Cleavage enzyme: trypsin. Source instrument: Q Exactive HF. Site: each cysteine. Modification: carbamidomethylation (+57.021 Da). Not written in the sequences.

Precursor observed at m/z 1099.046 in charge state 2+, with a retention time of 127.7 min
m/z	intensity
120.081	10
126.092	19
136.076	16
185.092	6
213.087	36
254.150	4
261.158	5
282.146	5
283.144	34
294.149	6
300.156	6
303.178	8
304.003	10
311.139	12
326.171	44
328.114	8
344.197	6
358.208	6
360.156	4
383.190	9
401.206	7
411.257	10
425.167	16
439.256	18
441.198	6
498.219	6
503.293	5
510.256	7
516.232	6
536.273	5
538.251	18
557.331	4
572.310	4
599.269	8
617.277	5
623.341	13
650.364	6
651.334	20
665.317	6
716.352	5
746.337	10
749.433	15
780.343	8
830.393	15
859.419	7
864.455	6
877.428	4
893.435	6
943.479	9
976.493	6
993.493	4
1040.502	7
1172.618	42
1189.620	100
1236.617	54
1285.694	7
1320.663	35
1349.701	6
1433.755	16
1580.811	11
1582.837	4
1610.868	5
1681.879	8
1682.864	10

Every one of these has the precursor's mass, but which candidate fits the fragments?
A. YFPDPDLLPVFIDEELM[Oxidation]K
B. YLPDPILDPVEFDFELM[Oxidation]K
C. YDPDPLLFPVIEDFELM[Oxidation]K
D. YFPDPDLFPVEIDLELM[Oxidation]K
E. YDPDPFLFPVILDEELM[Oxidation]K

A fits best.

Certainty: 0.99
Ion assignments: 120.081 is immonium F | 136.076 is immonium Y | 283.144 is a2 | 294.149 is y2 | 311.139 is b2 | 326.171 is internal PDL | 328.114 is internal DPD | 344.197 is internal PVF | 360.156 is internal FPD | 425.167 is internal PDPD | 439.256 is internal PDLL | 441.198 is internal DPDL | 536.273 is y4 | 538.251 is internal PDPDL | 572.310 is internal PVFID | 651.334 is internal PDPDLL | 665.317 is y5 | 780.343 is y6 | 893.435 is y7 | 976.493 is y8-CH4SO | 1040.502 is y8 | 1172.618 is y10-CH4SO | 1236.617 is y10 | 1349.701 is y11 | 1610.868 is y14-CH4SO